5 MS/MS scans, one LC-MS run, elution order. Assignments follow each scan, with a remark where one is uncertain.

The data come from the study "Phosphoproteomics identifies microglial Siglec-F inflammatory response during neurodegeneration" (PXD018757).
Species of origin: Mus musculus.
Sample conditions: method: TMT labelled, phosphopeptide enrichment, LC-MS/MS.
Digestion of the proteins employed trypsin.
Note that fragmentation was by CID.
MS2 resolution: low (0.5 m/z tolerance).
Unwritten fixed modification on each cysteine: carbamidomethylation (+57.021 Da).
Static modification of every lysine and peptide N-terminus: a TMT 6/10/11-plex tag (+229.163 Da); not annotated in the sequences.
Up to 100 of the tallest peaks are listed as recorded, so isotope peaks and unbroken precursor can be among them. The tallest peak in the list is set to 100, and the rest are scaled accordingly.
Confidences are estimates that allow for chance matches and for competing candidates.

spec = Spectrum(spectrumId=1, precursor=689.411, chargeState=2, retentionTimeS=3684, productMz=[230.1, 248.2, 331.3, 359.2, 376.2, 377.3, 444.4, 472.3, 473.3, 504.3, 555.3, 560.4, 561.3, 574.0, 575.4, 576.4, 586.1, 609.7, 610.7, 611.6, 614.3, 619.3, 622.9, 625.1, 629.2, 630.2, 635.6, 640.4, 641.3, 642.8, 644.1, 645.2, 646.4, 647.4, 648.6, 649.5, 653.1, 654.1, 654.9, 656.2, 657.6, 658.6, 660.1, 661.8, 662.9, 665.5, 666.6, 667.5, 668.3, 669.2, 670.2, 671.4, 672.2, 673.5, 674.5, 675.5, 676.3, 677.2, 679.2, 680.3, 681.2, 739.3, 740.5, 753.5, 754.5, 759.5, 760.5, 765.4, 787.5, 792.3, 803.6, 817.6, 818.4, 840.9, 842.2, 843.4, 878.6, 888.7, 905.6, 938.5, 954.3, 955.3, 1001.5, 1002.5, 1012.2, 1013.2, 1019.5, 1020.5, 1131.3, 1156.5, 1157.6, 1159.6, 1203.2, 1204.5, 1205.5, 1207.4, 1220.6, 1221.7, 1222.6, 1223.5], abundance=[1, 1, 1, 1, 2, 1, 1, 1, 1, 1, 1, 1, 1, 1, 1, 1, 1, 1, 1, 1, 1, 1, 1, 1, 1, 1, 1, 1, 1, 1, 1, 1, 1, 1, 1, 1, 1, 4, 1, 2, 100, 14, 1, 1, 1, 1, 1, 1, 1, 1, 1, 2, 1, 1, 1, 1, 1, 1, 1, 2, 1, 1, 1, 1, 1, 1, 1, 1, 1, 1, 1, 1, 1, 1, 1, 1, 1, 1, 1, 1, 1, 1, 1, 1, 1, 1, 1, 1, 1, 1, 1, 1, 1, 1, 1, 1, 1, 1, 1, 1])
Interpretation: EIM(+15.99)IAAQK, favoured, 75%
Peak labels: none made

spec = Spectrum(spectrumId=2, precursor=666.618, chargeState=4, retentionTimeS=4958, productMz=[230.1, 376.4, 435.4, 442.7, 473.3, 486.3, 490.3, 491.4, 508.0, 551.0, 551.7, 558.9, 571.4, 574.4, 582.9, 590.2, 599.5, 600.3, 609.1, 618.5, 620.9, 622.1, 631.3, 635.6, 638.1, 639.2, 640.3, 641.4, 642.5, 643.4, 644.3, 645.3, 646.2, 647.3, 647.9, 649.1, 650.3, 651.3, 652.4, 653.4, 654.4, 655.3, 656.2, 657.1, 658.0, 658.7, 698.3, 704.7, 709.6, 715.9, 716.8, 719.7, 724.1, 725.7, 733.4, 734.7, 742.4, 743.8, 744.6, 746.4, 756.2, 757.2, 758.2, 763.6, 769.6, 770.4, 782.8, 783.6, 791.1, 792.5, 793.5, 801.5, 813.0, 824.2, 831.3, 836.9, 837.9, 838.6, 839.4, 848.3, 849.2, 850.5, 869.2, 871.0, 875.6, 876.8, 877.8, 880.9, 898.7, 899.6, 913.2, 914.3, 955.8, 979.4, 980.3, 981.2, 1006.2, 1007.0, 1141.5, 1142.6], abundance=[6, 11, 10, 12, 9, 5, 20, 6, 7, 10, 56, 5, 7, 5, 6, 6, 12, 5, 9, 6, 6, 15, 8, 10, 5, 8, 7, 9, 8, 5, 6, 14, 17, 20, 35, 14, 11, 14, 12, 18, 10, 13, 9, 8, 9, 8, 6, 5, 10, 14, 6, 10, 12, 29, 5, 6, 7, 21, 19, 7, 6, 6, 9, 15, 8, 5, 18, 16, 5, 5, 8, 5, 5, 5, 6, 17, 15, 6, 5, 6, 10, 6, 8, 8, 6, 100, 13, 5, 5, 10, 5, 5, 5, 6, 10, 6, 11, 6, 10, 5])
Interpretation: LQFHNVKPECLDAYNK, favoured, 80%
Peak labels: 376.4 y1+ | 435.4 b5++ | 473.3 y2-NH3+ | 490.3 y2+ | 491.4 y2+ isotope | 618.5 b3+ | 653.4 y3+ | 654.4 y3+ isotope | 763.6 b15+++ | 913.2 b11++ | 1006.2 b13++

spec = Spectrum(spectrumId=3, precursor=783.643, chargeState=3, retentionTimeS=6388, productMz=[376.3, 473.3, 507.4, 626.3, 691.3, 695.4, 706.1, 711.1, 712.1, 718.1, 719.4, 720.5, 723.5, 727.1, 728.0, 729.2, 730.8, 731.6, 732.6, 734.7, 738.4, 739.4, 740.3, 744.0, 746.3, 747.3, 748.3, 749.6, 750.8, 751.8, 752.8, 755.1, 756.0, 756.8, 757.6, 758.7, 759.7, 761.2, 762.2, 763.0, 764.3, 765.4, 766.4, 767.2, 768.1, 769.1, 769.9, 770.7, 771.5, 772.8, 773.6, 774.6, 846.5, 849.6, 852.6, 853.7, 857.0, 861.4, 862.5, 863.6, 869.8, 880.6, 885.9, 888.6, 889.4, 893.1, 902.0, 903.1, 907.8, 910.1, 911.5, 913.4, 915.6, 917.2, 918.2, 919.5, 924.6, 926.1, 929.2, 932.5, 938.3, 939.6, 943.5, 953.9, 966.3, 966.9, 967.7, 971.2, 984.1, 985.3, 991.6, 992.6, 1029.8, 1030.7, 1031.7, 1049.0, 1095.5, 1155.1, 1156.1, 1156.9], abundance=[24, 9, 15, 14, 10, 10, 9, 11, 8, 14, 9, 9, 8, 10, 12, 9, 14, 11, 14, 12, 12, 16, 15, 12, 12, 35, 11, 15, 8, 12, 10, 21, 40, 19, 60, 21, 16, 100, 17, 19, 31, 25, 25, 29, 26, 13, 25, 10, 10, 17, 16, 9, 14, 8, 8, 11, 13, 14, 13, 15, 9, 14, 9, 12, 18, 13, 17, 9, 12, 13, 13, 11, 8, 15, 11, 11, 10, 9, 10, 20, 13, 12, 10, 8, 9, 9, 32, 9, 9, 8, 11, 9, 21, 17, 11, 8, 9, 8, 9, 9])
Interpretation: unassigned

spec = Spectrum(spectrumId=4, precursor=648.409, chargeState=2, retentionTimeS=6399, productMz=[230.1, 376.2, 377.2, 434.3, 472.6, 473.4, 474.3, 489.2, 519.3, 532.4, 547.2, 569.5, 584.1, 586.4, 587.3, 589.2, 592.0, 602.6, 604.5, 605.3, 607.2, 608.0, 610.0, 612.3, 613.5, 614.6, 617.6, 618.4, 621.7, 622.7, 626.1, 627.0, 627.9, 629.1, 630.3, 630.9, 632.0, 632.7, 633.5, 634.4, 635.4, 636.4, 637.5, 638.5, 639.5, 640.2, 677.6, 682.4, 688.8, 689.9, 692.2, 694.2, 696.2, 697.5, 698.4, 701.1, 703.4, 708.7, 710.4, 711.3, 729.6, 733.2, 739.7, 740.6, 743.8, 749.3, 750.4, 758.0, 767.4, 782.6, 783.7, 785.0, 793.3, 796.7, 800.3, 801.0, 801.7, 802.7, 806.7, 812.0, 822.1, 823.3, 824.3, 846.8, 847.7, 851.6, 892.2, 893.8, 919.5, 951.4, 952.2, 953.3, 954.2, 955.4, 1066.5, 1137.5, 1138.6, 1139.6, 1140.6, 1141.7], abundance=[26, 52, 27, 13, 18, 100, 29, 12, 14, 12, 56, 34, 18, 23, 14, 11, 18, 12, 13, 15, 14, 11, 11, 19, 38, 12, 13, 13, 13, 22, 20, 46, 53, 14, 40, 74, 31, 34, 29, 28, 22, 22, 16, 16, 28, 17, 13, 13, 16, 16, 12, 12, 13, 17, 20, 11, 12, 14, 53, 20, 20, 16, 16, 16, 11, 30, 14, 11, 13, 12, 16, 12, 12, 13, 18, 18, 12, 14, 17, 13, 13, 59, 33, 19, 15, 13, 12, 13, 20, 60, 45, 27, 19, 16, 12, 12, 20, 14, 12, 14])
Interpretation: FGLYLPK, favoured, 80%
Peak labels: 376.2 y1+ | 434.3 b2+ | 473.4 y2+ | 474.3 y2+ isotope | 519.3 a3+ | 547.2 b3+ | 586.4 y3+ | 639.5 parent-H2O++ | 710.4 b4+ | 711.3 b4+ isotope | 749.3 y4+ | 750.4 y4+ isotope | 823.3 b5+ | 824.3 b5+ isotope | 919.5 y6+

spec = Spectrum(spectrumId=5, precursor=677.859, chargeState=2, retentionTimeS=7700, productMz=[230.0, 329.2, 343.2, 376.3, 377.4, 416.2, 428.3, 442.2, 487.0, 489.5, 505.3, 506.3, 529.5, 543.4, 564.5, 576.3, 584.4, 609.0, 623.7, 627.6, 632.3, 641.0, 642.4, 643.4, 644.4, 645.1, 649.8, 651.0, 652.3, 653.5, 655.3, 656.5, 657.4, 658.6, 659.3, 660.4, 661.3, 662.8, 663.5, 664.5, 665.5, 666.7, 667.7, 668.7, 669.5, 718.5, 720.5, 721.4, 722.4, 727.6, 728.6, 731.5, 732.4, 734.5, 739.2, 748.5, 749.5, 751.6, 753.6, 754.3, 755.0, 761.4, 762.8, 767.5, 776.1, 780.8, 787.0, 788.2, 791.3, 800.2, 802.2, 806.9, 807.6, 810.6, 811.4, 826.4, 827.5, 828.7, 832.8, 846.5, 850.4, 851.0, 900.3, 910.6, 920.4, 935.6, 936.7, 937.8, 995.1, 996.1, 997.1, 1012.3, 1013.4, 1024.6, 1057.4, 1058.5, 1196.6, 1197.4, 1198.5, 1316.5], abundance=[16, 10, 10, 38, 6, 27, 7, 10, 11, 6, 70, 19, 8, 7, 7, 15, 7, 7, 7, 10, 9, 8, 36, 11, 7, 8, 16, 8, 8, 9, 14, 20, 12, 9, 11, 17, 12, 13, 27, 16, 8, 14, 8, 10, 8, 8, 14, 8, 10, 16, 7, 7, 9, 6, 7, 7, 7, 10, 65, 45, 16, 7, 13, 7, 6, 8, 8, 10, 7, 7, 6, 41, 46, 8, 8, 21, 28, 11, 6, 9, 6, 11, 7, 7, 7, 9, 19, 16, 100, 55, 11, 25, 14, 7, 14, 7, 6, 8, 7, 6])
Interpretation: no peptide assigned